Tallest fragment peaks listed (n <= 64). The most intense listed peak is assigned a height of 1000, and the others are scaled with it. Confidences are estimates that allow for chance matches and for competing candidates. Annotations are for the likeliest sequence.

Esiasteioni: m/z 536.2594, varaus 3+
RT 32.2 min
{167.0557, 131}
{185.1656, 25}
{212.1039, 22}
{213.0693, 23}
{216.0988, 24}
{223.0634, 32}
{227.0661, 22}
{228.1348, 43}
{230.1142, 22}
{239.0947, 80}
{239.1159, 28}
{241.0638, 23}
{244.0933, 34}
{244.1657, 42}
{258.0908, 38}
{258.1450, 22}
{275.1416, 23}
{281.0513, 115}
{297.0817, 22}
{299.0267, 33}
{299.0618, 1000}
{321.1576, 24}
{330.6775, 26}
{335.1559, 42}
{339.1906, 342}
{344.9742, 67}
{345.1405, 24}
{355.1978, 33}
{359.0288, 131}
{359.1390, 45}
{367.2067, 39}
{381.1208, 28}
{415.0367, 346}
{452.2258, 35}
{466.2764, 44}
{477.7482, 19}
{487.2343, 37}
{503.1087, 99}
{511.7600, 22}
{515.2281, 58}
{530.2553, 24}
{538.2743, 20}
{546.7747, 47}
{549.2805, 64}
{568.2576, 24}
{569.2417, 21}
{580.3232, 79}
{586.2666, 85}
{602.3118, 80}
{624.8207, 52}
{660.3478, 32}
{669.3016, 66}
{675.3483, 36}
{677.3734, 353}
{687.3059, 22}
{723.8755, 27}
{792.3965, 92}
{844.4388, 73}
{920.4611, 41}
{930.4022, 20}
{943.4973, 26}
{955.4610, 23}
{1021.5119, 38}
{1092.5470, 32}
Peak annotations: internal-GVA 228.1348; b2 258.0908; internal-TGV 258.1450; y5-NH3^2 330.6775; y5^2 339.1906; internal-TQD 345.1405; internal-PTGV 355.1978; b3 359.1390; y7-NH3^2 452.2258; y3 466.2764; a5 487.2343; b5 515.2281; prec-H2O^3 530.2553; y9^2 546.7747; b6-H2O 568.2576; y4 580.3232; b6 586.2666; y11^2 624.8207; y5-NH3 660.3478; b7-H2O 669.3016; y12^2 675.3483; y5 677.3734; b7 687.3059; y13^2 723.8755; y6 792.3965; y7 920.4611; b9 930.4022; y8 1021.5119; y9 1092.5470
Peptide: C[Carbamidomethyl]PTGVATQDPNYRK, secure
PTMs: carbamidomethylation on C1
Theoretical neutral mass: 1605.7569 Da
Explained intensity: 39%
Cleavages seen: 10 of 13
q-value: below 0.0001
Protein: Glutamate synthase [NADPH] large chain (gltB, O67512)
Residues: 1128-1141
Species: Aquifex aeolicus
Neutral mass: 1605.756 Da
Order not fixed by the main ion series: G4-V5, Y12-K14

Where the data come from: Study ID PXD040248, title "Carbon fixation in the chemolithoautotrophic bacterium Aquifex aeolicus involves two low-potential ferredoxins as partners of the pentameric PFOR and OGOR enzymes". The analysed material came from Aquifex aeolicus. Experimental condition: strain: VF5; material: cells; medium: SME mineral medium with H2/CO2 and thiosulfate; time: late exponential phase; extract: soluble fraction. Enzyme used for proteolysis: trypsin. Fragmentation: HCD; instrument: Q Exactive.